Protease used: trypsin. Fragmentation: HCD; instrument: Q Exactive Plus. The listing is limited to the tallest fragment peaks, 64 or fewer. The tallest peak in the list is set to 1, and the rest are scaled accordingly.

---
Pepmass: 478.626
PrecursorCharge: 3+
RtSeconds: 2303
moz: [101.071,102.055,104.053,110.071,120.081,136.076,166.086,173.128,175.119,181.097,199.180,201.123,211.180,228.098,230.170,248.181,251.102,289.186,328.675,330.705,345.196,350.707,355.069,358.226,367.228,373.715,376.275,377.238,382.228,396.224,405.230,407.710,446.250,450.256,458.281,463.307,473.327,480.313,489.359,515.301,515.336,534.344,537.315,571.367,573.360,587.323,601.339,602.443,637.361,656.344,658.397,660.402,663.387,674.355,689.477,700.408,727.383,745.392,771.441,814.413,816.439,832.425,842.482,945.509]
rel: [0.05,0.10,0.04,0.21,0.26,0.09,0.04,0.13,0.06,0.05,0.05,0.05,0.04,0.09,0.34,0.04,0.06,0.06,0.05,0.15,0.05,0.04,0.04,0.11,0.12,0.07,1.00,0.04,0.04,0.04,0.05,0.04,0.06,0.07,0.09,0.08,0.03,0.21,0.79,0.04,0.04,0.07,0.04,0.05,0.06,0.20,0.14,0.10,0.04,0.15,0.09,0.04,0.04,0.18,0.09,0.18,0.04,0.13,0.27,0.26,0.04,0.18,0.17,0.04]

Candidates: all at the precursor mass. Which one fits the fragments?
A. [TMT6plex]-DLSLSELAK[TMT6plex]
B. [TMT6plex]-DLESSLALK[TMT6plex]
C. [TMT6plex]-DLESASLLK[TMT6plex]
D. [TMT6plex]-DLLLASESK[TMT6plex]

Candidate C.

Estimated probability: 0.99
Assignments: y1 376.28; y2 489.36; y3 602.44; y4 689.48; b1 345.20; b2 458.28; b3 587.32; b4 674.36; b5 745.39; b6 832.43; b7 945.51; b4-H2O 656.34; b5-H2O 727.38; b6-H2O 814.41; internal SL-CO 173.13; internal SL 201.12; immonium E 102.06; cleaved tag 230.17